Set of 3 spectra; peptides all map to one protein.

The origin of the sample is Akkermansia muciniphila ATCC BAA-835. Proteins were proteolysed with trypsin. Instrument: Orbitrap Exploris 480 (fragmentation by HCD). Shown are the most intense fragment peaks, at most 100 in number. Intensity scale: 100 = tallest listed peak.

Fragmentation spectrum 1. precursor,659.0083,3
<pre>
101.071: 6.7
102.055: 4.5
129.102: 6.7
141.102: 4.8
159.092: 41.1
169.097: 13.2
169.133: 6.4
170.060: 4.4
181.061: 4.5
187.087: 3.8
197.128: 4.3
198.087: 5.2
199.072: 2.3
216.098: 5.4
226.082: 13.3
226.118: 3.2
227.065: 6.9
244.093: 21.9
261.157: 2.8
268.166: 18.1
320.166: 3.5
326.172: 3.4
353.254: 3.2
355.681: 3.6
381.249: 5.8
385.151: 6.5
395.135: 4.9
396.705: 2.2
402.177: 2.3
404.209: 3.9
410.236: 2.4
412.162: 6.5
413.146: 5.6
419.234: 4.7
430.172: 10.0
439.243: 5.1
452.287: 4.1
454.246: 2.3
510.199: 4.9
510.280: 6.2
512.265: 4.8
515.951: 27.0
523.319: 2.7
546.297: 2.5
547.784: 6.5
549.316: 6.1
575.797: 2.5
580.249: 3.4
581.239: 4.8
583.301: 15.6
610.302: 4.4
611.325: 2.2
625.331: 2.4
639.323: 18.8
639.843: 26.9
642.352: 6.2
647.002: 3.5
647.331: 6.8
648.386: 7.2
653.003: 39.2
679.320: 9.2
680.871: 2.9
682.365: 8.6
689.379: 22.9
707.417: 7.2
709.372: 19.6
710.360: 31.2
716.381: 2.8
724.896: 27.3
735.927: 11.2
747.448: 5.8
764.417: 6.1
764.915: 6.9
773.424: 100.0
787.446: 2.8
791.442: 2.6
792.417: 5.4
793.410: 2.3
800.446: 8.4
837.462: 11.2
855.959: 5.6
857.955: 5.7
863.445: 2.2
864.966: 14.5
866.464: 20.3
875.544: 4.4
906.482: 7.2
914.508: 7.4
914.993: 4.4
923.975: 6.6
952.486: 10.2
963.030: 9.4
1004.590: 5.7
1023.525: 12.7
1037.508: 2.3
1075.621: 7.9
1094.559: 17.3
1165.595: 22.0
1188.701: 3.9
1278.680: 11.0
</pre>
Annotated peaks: 101.071 (a1) | 102.055 (imm. E) | 129.102 (y1-H2O) | 141.102 (internal PA-CO) | 159.092 (imm. W) | 169.097 (internal PA) | 187.087 (y3-NH3^2) | 216.098 (a2) | 226.082 (b2-H2O) | 227.065 (b2-NH3) | 244.093 (b2) | 261.157 (y2) | 268.166 (internal PAV) | 381.249 (internal PAVI) | 402.177 (a3) | 412.162 (b3-H2O) | 413.146 (b3-NH3) | 419.234 (y6^2) | 430.172 (b3) | 452.287 (internal PAVIA) | 454.246 (internal WPAV) | 510.199 (b4-NH3) | 512.265 (y8^2) | 515.951 (y14^3) | 546.297 (y4) | 547.784 (y9^2) | 580.249 (b5-H2O) | 581.239 (b5-NH3) | 583.301 (y10^2) | 639.843 (y11^2) | 653.003 (parent-H2O^3) | 679.320 (b6-H2O) | 680.871 (y12-NH3^2) | 689.379 (y12^2) | 716.381 (y13-NH3^2) | 724.896 (y13^2) | 764.417 (y14-H2O^2) | 764.915 (y14-NH3^2) | 773.424 (y14^2) | 793.410 (b14^2) | 837.462 (y6) | 857.955 (y15-NH3^2) | 863.445 (b8-H2O) | 866.464 (y15^2) | 923.975 (y16^2) | 952.486 (b9) | 1023.525 (b10) | 1094.559 (y9) | 1165.595 (y10) | 1278.680 (y11)
Putative peptide: QDWPAVIAAADKYRENK
ID confidence: 99%
Another precursor seems to contribute: RGPQAEAPVEEGPQLAEKVVFINR, 4+, precursor 659.36. Ions: 439.243 (b4) | 510.280 (b5) | 549.316 (y4) | 639.323 (b6) | 648.386 (y5) | 710.360 (b7) | 747.448 (y6) | 875.544 (y7) | 906.482 (b9) | 1004.590 (y8) | 1075.621 (y9)

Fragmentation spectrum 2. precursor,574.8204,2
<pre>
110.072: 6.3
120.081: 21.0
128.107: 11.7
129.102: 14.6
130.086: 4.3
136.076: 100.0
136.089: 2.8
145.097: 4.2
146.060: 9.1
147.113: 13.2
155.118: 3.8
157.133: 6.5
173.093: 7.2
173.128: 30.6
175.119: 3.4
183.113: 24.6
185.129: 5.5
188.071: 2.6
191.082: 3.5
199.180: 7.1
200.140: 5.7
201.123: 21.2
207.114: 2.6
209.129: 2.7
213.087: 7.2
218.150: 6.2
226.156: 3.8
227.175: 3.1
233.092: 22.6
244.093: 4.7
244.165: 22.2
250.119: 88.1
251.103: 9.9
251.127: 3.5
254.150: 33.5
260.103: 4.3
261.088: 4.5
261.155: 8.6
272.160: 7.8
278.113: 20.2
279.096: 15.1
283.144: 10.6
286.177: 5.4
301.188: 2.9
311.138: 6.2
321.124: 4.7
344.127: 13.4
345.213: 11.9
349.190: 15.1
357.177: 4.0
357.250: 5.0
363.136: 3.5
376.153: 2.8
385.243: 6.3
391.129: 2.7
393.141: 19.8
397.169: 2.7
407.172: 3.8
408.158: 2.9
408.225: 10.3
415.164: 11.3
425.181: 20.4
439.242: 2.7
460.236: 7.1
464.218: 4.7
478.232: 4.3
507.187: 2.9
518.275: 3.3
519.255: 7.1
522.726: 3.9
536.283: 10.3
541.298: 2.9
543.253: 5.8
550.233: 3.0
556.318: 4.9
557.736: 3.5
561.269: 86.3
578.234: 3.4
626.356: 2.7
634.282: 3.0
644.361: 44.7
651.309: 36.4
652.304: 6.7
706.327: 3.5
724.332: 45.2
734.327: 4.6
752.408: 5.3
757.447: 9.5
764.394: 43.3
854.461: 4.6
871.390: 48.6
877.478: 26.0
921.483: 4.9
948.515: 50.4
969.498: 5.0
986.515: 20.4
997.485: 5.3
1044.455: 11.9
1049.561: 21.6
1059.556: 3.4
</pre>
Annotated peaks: 120.081 (imm. F) | 129.102 (y1-H2O) | 130.086 (y1-NH3) | 147.113 (y1) | 173.128 (a2) | 183.113 (b2-H2O) | 201.123 (b2) | 244.165 (a3) | 254.150 (b3-H2O) | 261.155 (y2) | 272.160 (b3) | 286.177 (internal TAL) | 357.177 (internal IDQ) | 357.250 (a4) | 385.243 (b4) | 408.225 (y3) | 439.242 (y7^2) | 518.275 (y4-H2O) | 519.255 (y4-NH3) | 536.283 (y4) | 634.282 (y5-NH3) | 651.309 (y5) | 764.394 (y6) | 877.478 (y7) | 948.515 (y8) | 1049.561 (y9)
Putative peptide: VTALIDQFNK
ID confidence: 99%
Another precursor seems to contribute: NYFYPDMAK, 2+, precursor 574.76. Ions: 218.150 (y2) | 278.113 (b2) | 349.190 (y3) | 425.181 (b3) | 464.218 (y4) | 561.269 (y5) | 724.332 (y6)

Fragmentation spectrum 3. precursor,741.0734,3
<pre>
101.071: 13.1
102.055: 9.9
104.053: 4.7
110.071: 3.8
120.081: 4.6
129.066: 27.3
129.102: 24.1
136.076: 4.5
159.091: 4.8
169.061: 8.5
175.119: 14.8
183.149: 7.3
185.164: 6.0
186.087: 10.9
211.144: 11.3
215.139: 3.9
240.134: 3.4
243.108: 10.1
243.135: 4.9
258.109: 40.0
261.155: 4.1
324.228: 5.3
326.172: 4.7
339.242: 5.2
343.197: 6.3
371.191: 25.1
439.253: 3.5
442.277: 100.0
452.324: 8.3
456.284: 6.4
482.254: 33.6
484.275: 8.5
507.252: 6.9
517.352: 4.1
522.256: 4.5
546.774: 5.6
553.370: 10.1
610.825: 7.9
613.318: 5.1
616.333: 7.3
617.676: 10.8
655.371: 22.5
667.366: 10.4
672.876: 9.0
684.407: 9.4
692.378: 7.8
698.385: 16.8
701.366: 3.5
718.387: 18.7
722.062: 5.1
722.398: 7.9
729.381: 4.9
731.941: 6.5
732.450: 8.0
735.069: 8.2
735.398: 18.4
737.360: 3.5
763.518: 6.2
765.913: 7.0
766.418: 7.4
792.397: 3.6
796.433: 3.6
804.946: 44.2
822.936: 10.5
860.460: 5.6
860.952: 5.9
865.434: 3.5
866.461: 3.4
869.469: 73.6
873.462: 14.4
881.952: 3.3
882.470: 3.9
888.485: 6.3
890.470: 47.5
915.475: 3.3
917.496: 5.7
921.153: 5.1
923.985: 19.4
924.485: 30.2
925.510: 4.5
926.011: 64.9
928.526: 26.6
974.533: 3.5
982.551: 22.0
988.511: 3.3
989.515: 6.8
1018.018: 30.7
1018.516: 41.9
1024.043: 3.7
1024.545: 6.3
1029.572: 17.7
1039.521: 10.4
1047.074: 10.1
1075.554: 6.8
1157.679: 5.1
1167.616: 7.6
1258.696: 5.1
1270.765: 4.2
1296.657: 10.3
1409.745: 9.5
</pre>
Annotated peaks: 101.071 (a2) | 102.055 (imm. E) | 120.081 (imm. F) | 129.066 (b2) | 136.076 (imm. Y) | 175.119 (y1) | 215.139 (internal EL-CO) | 243.135 (internal EL) | 258.109 (b3) | 343.197 (a4) | 371.191 (b4) | 442.277 (y4) | 456.284 (a5) | 482.254 (y8^2) | 484.275 (b5) | 517.352 (internal KFLK) | 546.774 (y9^2) | 610.825 (y10^2) | 613.318 (b6) | 655.371 (y16^3) | 667.366 (y11^2) | 698.385 (y17^3) | 722.062 (y18^3) | 722.398 (y18^3 13C) | 735.069 (parent-H2O^3) | 735.398 (parent-NH3^3) | 796.433 (y13-NH3^2) | 804.946 (y13^2) | 860.460 (y14-H2O^2) | 860.952 (y14-NH3^2) | 869.469 (y14^2) | 881.952 (b15-NH3^2) | 888.485 (b8) | 890.470 (b15^2) | 917.496 (y15-NH3^2) | 926.011 (y15^2) | 982.551 (y16^2) | 1024.043 (b18^2) | 1024.545 (b18^2 13C) | 1047.074 (y17^2) | 1258.696 (b11)
Putative peptide: GAELLEKFLKEYRSDPVAR
ID confidence: 99%
Another precursor seems to contribute: GQGMTTNWLRPIQMVSGSTR, 3+, precursor 740.71. Ions: 186.087 (b2) | 243.108 (b3) | 507.252 (y5) | 737.360 (y7) | 1075.554 (y10)

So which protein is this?
Tetratricopeptide TPR_2 repeat protein (Amuc_0544, B2UP12).

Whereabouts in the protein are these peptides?
GAELLEKFLKEYRSDPVAR (134-152), VTALIDQFNK (321-330), QDWPAVIAAADKYRENK (921-937).

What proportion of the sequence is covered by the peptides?
They cover 4% of the protein, 46 of its 1077 residues.